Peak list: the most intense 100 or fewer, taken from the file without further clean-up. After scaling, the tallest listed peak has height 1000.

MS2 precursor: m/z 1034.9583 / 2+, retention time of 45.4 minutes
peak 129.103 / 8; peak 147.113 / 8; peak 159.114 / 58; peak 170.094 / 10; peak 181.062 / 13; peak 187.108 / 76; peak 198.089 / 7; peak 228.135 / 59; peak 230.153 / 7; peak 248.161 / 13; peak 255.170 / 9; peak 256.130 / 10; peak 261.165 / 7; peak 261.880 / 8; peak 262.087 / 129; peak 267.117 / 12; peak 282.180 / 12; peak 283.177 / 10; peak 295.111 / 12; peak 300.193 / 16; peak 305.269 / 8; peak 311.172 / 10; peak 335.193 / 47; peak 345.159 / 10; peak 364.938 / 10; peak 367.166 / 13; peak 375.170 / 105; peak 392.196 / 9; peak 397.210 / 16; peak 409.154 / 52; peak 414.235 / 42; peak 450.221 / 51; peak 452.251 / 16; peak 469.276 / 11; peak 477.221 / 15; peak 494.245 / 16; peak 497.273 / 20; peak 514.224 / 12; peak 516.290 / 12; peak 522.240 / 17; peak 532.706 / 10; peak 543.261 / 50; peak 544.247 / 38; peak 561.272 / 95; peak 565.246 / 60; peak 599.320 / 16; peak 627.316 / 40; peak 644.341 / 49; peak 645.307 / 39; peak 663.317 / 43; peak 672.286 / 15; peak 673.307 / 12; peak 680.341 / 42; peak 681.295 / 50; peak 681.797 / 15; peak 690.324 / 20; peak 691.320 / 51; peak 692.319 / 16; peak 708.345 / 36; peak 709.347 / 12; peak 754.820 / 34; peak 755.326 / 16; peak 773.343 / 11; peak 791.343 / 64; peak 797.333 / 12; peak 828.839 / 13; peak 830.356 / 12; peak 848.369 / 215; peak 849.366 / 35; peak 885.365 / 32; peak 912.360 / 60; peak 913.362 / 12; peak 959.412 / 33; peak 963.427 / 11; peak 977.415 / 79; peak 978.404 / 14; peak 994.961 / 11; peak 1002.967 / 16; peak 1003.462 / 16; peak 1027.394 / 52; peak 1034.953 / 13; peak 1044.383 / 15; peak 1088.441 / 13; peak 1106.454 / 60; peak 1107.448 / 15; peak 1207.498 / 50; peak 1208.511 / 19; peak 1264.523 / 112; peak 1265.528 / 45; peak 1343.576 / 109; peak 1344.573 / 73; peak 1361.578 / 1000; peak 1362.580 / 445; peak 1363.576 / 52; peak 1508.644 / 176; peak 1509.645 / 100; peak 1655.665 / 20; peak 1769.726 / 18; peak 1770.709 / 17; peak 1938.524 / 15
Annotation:
m/z 129.103: y1-H2O
m/z 147.113: y1
m/z 159.114: a2
m/z 187.108: b2
m/z 228.135: int LN
m/z 230.153: y2-H2O
m/z 248.161: y2
m/z 256.130: int PGT
m/z 262.087: int NM[Oxidation]
m/z 267.117: int M[Oxidation]F-CO
m/z 282.180: b3-H2O
m/z 295.111: int M[Oxidation]F
m/z 300.193: b3
m/z 335.193: y3
m/z 375.170: int LNM[Oxidation]
m/z 397.210: b4-NH3
m/z 409.154: int NM[Oxidation]F
m/z 414.235: b4
m/z 450.221: y4
m/z 497.273: b5-CH4SO
m/z 522.240: int LNM[Oxidation]F
m/z 543.261: b5-H2O
m/z 544.247: b5-NH3
m/z 561.272: b5
m/z 565.246: y5
m/z 644.341: b6-CH4SO
m/z 672.286: y13-H2O 2+
m/z 680.341: a6
m/z 681.295: y13 2+
m/z 681.797: y13 2+ 13C
m/z 690.324: b6-H2O
m/z 691.320: b6-NH3
m/z 692.319: b6-NH3 13C
m/z 708.345: b6
m/z 709.347: b6 13C
m/z 754.820: y14 2+
m/z 755.326: y14 2+ 13C
m/z 773.343: y7-H2O
m/z 791.343: y7
m/z 830.356: y8-H2O
m/z 848.369: y8
m/z 849.366: y8 13C
m/z 885.365: y16 2+
m/z 977.415: y9
m/z 1034.953: parent 2+
m/z 1088.441: y10-H2O
m/z 1106.454: y10
m/z 1107.448: y10 13C
m/z 1207.498: y11
m/z 1208.511: y11 13C
m/z 1264.523: y12
m/z 1265.528: y12 13C
m/z 1343.576: y13-H2O
m/z 1344.573: y13-H2O 13C
m/z 1361.578: y13
m/z 1362.580: y13 13C
m/z 1363.576: y13 13C2
m/z 1508.644: y14
m/z 1509.645: y14 13C
m/z 1655.665: y15
m/z 1769.726: y16
Best match: SVLNM[Oxidation]FPGTEEGPEDDSTK
Match probability: 0.99
Mods: oxidation on M5
Precursor error: +3.8 ppm
Explained intensity: 86%
Cleavages seen: 16 of 18
Protein's organism: Homo sapiens
Precursor neutral mass: 2067.902 Da

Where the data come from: Sample organism: Homo sapiens. Fragmentation used: HCD.